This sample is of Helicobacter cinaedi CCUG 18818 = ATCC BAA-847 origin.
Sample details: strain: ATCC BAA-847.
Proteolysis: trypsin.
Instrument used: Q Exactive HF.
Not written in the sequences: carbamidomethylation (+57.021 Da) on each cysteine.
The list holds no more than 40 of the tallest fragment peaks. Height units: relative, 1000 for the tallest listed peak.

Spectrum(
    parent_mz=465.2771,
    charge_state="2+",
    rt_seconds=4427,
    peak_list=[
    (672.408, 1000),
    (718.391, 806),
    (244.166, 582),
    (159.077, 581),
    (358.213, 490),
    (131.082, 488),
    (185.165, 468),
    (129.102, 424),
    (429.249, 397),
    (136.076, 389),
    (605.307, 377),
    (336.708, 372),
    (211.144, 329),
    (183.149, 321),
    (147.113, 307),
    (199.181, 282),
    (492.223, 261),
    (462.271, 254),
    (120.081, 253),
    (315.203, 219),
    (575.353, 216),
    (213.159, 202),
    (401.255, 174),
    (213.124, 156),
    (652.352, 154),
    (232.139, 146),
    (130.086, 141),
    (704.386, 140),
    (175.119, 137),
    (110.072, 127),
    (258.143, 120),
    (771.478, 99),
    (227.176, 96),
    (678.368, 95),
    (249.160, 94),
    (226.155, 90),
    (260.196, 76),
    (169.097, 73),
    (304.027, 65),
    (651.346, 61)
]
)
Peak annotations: 147.113 = y_1 +K, 244.166 = y_2 +P, 315.203 = y_3 +A, 462.271 = y_4 +F, 575.353 = y_5 +L, 672.408 = y_6 +P, 336.708 = y_6++, 771.478 = y_7 +V, 159.077 = b_2 +SA, 258.143 = b_3 +V, 129.102 = y_1-H2O, 130.086 = y_1-NH3, 226.155 = y_2-H2O, 131.082 = a_2, 169.097 = internal AP, 183.149 = internal PL-CO, 211.144 = internal PL, 358.213 = internal PLF, 429.249 = internal PLFA, 120.081 = immonium F
First choice: SAVPLFAPK
Confidence in the match: secure
Modified residues: none
Precursor error: +1.6 ppm
Matched intensity: 61%
Cleavages seen: 7 of 8
Neutral mass: 928.540 Da
Order not fixed by the main ion series: S1-A2